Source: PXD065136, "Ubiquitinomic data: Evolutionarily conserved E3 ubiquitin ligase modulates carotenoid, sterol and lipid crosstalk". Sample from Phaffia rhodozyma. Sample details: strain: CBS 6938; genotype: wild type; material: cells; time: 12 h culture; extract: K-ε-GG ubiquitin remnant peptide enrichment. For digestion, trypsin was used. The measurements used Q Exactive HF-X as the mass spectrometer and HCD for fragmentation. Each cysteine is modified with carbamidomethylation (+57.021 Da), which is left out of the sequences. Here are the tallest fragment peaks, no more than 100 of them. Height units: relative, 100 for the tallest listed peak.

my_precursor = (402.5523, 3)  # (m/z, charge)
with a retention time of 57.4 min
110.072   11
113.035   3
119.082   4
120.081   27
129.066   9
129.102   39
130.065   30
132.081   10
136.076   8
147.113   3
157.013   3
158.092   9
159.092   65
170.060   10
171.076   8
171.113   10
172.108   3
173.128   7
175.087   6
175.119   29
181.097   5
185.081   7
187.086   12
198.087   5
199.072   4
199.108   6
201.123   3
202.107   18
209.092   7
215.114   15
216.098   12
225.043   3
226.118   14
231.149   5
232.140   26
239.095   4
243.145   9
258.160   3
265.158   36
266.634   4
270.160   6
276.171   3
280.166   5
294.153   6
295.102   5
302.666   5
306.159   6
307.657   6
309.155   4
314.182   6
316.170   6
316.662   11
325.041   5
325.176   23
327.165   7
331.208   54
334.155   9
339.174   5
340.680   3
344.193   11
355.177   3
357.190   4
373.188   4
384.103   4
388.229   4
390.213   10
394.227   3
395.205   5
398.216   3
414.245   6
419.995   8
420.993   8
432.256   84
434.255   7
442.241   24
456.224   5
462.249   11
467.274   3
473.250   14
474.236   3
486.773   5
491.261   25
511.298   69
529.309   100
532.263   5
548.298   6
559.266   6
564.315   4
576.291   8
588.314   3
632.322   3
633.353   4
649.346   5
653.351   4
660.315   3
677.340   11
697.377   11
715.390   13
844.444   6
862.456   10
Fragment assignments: 175.12 [y(1) +R], 232.14 [y(2) +G], 331.21 [y(3) +V], 432.26 [y(4) +T], 529.31 [y(5) +P], 265.16 [y(5)++], 715.39 [y(6) +W], 862.46 [y(7) +F], 216.10 [b(2) +TN], 344.19 [b(3) +K], 491.26 [b(4) +F], 677.34 [b(5) +W], 339.17 [b(5)++], 158.09 [y(1)-NH3], 215.11 [y(2)-NH3], 314.18 [y(3)-NH3], 414.25 [y(4)-H2O], 511.30 [y(5)-H2O], 697.38 [y(6)-H2O], 844.44 [y(7)-H2O], 486.77 [y(8)-H2O++], 198.09 [b(2)-H2O], 199.07 [b(2)-NH3], 327.17 [b(3)-NH3], 473.25 [b(4)-H2O], 474.24 [b(4)-NH3], 660.32 [b(5)-NH3], 649.35 [a(5)], 171.11 [internal PT-CO], 173.13 [internal TV-CO], 181.10 [internal PT-H2O], 199.11 [internal PT], 201.12 [internal TV], 243.15 [internal NK], 276.17 [internal KF], 306.16 [internal FW-CO], 334.16 [internal FW], 390.21 [internal NKF], 462.25 [internal KFW], 576.29 [internal NKFW], 120.08 [F immonium], 159.09 [W immonium]
Interpretation: TNKFWPTVGR
Match confidence: confident
Mass error: -0.2 ppm
Intensity explained: 64%
Taxon: Phaffia rhodozyma
Observed mass: 1204.635 Da